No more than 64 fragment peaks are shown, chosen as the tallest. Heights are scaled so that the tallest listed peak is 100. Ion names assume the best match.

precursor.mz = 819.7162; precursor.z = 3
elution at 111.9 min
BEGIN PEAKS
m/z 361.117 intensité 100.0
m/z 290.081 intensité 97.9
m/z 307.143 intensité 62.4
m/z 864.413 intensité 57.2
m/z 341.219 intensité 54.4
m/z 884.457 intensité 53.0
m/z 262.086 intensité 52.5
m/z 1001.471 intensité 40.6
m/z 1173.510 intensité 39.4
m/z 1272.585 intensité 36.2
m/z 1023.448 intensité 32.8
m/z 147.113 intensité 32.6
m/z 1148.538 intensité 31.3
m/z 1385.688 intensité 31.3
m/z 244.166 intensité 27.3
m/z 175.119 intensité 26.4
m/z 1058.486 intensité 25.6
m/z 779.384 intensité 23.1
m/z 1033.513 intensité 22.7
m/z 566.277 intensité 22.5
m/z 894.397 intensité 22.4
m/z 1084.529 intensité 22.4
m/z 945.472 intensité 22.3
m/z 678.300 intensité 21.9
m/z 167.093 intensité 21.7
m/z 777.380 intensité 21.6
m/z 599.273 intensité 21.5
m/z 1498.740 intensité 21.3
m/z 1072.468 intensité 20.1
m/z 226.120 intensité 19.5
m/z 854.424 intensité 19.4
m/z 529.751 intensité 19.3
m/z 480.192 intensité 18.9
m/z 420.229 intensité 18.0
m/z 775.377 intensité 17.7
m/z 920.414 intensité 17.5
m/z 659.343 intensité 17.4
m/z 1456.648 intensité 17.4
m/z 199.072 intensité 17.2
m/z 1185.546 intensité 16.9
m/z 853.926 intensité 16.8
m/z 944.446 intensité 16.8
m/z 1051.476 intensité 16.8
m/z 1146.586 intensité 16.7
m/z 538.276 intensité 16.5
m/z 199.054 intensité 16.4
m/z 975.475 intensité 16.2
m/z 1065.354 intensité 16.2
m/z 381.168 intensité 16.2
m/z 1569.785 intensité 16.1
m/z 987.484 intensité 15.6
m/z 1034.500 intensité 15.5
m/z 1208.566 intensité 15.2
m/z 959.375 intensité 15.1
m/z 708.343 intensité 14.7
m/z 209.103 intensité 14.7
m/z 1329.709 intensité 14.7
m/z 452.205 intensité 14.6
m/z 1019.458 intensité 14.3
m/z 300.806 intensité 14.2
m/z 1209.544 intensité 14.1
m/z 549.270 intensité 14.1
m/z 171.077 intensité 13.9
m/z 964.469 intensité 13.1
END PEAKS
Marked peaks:
- 147.113: y1
- 209.103: internal-HA
- 262.086: a2
- 290.081: b2
- 307.143: y2
- 361.117: b3
- 381.168: internal-GWH
- 420.229: y3
- 452.205: internal-GWHA
- 480.192: b8++
- 529.751: y9++
- 549.270: y4
- 678.300: y5
- 777.380: y6
- 853.926: y15++
- 854.424: y15++ M+1
- 864.413: y7
- 959.375: b8
- 975.475: y17++
- 1001.471: y8
- 1019.458: b18++
- 1058.486: y9
- 1072.468: b9
- 1084.529: y19++
- 1173.510: y10
- 1185.546: b10
- 1272.585: y11
- 1385.688: y12
- 1456.648: b13
- 1498.740: y13
- 1569.785: y14
Possible peptides:
#1 C[Carbamidomethyl]EAFGWHAIIVDGHSVEELC[Carbamidomethyl]K - near certain, 99%
Calculated mass: 2456.1253 Da
Precursor error: +0.6 ppm
Share of listed intensity explained: 57%
Cleavages seen: 18 of 20
Protein: Transketolase (Tkt, P50137)
Residues: 206-226
Protein's organism: Rattus norvegicus
Observed mass: 2456.127 Da
Residues the ladder does not order: C1-E2, G5-W6

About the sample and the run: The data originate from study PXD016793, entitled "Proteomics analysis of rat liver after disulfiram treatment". Species: Rattus norvegicus. Experimental condition: strain: Sprague-Dawley; material: liver; treatment: none (standard diet alone); dose: 0 mg/kg body weight; medium: standard diet; time: 12 weeks. Digested with trypsin. Fragmentation was carried out by HCD, with Q Exactive as the instrument.